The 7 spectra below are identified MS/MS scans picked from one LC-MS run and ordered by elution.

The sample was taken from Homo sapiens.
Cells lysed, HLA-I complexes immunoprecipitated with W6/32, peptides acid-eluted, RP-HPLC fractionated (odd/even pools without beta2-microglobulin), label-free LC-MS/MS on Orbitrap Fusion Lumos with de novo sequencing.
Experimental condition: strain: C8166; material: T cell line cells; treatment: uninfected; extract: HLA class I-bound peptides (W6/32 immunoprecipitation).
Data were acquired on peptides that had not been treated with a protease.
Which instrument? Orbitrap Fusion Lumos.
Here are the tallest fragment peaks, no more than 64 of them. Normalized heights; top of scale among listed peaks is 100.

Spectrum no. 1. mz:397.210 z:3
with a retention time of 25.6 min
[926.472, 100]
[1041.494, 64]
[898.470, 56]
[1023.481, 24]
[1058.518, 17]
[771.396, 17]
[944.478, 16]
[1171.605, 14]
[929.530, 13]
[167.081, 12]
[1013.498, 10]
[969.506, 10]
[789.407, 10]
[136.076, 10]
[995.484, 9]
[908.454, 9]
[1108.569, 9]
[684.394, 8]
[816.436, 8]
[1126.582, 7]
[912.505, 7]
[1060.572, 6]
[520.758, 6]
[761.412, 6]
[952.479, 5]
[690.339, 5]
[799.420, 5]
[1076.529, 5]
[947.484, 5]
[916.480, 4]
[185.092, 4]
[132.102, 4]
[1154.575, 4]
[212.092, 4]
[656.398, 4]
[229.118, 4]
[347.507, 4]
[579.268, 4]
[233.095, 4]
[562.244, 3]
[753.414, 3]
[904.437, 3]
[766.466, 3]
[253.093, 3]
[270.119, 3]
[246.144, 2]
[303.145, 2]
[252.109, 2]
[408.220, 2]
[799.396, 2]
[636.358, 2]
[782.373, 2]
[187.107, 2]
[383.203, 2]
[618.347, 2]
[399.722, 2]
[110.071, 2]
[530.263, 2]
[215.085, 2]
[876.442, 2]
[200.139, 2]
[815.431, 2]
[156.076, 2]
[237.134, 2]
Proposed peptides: {"EMYRKVHNL": 0.99}
Explained intensity: 50% | Cleavages seen: 6 of 8 | Residues whose order the peaks leave open: R4-V6
Matched peaks:
* 110.071 = imm H
* 132.102 = y1
* 136.076 = imm Y
* 229.118 = y2-NH3
* 233.095 = a2
* 237.134 = int VH
* 246.144 = y2
* 252.109 = int HN
* 383.203 = y3
* 520.758 = b8-H2O++
* 562.244 = b4-H2O
* 690.339 = b5-H2O
* 766.466 = y6
* 789.407 = b6-H2O
* 912.505 = y7-NH3
* 916.480 = a7
* 926.472 = b7-H2O
* 929.530 = y7
* 944.478 = b7
* 1041.494 = b8-NH3
* 1058.518 = b8
* 1060.572 = y8

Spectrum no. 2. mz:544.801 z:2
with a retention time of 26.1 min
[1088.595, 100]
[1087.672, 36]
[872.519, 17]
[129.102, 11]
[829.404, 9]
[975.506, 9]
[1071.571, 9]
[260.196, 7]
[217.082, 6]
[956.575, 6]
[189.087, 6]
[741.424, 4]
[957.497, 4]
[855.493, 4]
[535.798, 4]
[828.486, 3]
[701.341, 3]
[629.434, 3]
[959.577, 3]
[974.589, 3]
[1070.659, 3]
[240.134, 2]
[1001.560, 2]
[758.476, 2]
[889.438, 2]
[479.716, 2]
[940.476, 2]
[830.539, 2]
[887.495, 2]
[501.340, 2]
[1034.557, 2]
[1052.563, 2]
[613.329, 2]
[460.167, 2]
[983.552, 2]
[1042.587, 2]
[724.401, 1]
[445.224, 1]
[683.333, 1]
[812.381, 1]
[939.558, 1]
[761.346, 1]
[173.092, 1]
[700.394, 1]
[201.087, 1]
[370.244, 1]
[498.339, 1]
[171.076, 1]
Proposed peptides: {"SENEKLQKL": 0.99}
Explained intensity: 61% | Cleavages seen: 8 of 8 | Residues whose order the peaks leave open: none
Matched peaks:
* 189.087 = a2
* 217.082 = b2
* 260.196 = y2
* 370.244 = y3-H2O
* 460.167 = b4
* 498.339 = int KLQK
* 501.340 = y4
* 535.798 = precursor-H2O++
* 629.434 = y5
* 683.333 = b6-H2O
* 701.341 = b6
* 758.476 = y6
* 812.381 = b7-NH3
* 829.404 = b7
* 855.493 = y7-NH3
* 872.519 = y7
* 940.476 = b8-NH3
* 957.497 = b8
* 983.552 = y8-H2O
* 1001.560 = y8
* 1088.595 = precursor

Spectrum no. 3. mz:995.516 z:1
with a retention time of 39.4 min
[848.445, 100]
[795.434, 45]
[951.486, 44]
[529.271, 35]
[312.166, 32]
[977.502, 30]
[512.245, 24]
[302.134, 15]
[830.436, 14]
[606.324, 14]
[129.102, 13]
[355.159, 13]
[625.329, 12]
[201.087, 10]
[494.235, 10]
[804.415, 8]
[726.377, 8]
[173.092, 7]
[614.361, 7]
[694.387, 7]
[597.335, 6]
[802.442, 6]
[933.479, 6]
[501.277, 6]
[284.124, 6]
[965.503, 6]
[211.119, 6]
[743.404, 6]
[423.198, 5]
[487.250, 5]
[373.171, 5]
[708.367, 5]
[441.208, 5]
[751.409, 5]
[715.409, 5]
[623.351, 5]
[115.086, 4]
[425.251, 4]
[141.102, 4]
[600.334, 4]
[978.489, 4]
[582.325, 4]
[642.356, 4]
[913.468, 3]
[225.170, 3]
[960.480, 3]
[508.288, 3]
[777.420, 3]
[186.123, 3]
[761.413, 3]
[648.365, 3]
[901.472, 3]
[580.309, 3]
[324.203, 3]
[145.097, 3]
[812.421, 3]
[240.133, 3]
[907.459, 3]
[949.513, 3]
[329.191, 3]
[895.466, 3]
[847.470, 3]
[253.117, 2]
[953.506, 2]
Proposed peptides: {"AETARLTSF": 0.99}
Explained intensity: 47% | Cleavages seen: 7 of 8 | Residues whose order the peaks leave open: A1-E2
Matched peaks:
* 173.092 = a2
* 201.087 = b2
* 253.117 = y2
* 302.134 = b3
* 329.191 = int TAR
* 355.159 = b4-H2O
* 373.171 = b4
* 501.277 = a5
* 512.245 = b5-NH3
* 529.271 = b5
* 606.324 = y5-NH3
* 614.361 = a6
* 623.351 = y5
* 625.329 = b6-NH3
* 642.356 = b6
* 694.387 = y6
* 715.409 = a7
* 726.377 = b7-NH3
* 743.404 = b7
* 777.420 = y7-H2O
* 795.434 = y7
* 802.442 = a8
* 812.421 = b8-H2O
* 830.436 = b8
* 977.502 = precursor-H2O
* 978.489 = precursor-NH3

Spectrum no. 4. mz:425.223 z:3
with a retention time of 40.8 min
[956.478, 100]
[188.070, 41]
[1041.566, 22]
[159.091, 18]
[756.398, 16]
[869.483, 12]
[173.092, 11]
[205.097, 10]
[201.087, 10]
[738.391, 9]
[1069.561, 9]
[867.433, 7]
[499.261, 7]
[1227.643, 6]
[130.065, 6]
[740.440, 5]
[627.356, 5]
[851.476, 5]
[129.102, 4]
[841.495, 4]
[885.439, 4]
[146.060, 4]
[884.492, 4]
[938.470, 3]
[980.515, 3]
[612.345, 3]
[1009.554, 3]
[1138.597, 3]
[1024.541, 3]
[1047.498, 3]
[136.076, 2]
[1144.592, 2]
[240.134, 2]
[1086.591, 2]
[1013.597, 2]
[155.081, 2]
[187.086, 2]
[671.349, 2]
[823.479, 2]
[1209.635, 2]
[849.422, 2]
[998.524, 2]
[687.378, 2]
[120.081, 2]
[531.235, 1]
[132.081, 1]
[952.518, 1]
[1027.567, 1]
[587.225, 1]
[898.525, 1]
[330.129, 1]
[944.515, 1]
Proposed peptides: {"AEEKGRLGDLW": 0.99}
Explained intensity: 50% | Cleavages seen: 5 of 10 | Residues whose order the peaks leave open: A1-E2, K4-R6, L7-D9
Matched peaks:
* 159.091 = imm W
* 173.092 = a2
* 187.086 = y1-H2O
* 201.087 = b2
* 205.097 = y1
* 330.129 = b3
* 671.349 = b6
* 938.470 = b9-H2O
* 956.478 = b9
* 1041.566 = a10
* 1069.561 = b10

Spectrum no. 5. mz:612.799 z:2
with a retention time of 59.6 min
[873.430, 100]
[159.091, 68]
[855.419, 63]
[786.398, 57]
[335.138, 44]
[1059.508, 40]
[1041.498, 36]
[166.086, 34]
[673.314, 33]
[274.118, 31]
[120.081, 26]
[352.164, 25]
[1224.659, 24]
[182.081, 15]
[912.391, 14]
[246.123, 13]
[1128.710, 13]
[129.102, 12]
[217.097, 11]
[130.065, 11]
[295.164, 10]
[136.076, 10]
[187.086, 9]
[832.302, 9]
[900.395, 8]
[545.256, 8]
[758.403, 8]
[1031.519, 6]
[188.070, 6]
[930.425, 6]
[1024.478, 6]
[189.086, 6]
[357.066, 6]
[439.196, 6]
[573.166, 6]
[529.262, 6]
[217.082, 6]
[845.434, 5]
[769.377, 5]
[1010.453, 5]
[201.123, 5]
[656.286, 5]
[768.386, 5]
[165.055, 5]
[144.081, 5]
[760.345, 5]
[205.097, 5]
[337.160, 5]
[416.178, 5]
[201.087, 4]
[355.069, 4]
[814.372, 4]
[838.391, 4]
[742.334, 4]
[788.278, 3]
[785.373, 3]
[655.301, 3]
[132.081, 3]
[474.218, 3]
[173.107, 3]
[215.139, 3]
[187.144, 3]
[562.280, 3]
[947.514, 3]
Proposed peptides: {"KESEAQISWF": 0.99}
Explained intensity: 68% | Cleavages seen: 6 of 9 | Residues whose order the peaks leave open: K1-E4
Matched peaks:
* 120.081 = imm F
* 159.091 = imm W
* 166.086 = y1
* 189.086 = int ES-CO
* 201.087 = int EA
* 201.123 = int IS
* 217.082 = int ES
* 246.123 = int SW-CO
* 274.118 = int SW
* 337.160 = b6++
* 352.164 = y2
* 416.178 = int SEAQ
* 439.196 = y3
* 474.218 = b4
* 545.256 = b5
* 655.301 = b6-H2O
* 656.286 = b6-NH3
* 673.314 = b6
* 758.403 = a7
* 768.386 = b7-H2O
* 769.377 = b7-NH3
* 786.398 = b7
* 845.434 = a8
* 855.419 = b8-H2O
* 873.430 = b8
* 1031.519 = a9
* 1041.498 = b9-H2O
* 1059.508 = b9

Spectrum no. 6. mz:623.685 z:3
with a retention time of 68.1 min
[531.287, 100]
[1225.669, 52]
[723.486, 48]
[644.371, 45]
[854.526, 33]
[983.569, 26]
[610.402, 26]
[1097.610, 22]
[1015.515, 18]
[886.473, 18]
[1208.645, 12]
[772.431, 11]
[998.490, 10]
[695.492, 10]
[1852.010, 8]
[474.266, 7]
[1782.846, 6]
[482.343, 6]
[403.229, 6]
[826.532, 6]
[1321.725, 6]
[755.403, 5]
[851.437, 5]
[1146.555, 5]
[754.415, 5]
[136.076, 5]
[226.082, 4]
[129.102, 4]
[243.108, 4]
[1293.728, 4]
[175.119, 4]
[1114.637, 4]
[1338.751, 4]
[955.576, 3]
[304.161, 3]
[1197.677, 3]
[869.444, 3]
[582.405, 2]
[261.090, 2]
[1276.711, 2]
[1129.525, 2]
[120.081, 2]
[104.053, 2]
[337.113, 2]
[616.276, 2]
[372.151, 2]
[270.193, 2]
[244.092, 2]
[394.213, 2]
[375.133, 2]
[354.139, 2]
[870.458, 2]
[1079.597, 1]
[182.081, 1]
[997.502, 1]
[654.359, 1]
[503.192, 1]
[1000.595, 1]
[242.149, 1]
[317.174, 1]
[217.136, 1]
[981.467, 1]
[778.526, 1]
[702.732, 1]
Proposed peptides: {"LRVLQLMENQIGAVER": 0.99}
Explained intensity: 90% | Cleavages seen: 13 of 15 | Residues whose order the peaks leave open: L1-R2, V3-L4
Matched peaks:
* 104.053 = imm M
* 175.119 = y1
* 226.082 = int EN-H2O
* 242.149 = int LQ
* 243.108 = int NQ
* 244.092 = int EN
* 261.090 = int ME
* 270.193 = b2
* 304.161 = y2
* 354.139 = int ENQ-H2O
* 372.151 = int ENQ
* 375.133 = int MEN
* 403.229 = y3
* 474.266 = y4
* 482.343 = b4
* 503.192 = int MENQ
* 531.287 = y5
* 582.405 = a5
* 610.402 = b5
* 644.371 = y6
* 695.492 = a6
* 723.486 = b6
* 754.415 = y7-H2O
* 755.403 = y7-NH3
* 772.431 = y7
* 826.532 = a7
* 854.526 = b7
* 869.444 = y8-NH3
* 886.473 = y8
* 955.576 = a8
* 983.569 = b8
* 997.502 = y9-H2O
* 998.490 = y9-NH3
* 1015.515 = y9
* 1079.597 = b9-H2O
* 1097.610 = b9
* 1129.525 = y10-NH3
* 1146.555 = y10
* 1197.677 = a10
* 1208.645 = b10-NH3
* 1225.669 = b10
* 1321.725 = b11-NH3
* 1338.751 = b11

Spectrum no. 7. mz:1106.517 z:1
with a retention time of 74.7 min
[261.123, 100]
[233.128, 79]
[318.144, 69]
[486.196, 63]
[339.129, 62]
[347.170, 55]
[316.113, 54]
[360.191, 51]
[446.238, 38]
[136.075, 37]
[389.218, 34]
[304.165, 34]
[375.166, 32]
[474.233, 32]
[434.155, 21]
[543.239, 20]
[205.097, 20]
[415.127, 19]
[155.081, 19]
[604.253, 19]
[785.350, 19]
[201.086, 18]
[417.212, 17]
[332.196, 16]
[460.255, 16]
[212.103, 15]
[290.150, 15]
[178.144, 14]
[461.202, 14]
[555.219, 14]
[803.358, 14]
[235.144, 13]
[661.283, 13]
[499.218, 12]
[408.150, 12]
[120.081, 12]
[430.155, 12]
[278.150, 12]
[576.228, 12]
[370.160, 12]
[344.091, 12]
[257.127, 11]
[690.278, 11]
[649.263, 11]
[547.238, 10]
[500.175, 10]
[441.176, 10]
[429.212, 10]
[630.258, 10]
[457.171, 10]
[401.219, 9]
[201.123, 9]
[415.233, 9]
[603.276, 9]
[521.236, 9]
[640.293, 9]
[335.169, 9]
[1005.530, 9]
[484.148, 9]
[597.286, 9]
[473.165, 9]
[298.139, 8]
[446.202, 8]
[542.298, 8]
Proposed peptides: {"AEDLGGPYVW": 0.99}
Explained intensity: 16% | Cleavages seen: 6 of 9 | Residues whose order the peaks leave open: A1-E2, L4-G6
Matched peaks:
* 136.075 = imm Y
* 201.086 = b2
* 205.097 = y1
* 304.165 = y2
* 316.113 = b3
* 543.239 = b6
* 640.293 = b7
* 785.350 = b8-H2O
* 803.358 = b8